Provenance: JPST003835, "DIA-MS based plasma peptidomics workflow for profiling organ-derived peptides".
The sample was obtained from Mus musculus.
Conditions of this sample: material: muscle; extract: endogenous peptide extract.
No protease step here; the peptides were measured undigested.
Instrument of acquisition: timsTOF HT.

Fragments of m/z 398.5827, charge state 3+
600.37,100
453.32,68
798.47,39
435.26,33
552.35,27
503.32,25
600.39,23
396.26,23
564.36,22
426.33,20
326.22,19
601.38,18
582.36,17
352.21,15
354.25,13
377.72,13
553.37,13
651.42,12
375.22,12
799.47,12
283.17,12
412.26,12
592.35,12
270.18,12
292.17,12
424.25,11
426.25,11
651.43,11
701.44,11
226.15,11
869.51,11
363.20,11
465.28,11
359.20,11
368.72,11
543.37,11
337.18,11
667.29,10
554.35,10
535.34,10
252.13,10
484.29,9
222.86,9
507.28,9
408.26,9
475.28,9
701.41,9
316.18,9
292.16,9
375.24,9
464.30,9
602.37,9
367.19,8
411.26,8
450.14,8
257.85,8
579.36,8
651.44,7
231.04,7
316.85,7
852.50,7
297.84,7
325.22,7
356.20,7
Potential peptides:
* KVPAPTPKKVE 0.99
Error: +7.0 ppm; Bond coverage: 6 of 10; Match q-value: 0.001; Protein match: Titin (Ttn, A2ASS6); Organism: Mus musculus; Neutral mass: 1192.726 Da; Order not shown by the fragments: K1-P3, K9-E11
Peaks accounted for:
325.22 b3
354.25 internal PKK
375.22 y3
396.26 b4
424.25 internal PTPK
426.25 y8-H2O 2+
435.26 y8 2+
453.32 internal PKKV
475.28 y9-NH3 2+
503.32 y4
552.35 internal PTPKK
582.36 y5-H2O
600.37 y5
651.42 internal PTPKKV
701.41 y6
798.47 y7
869.51 y8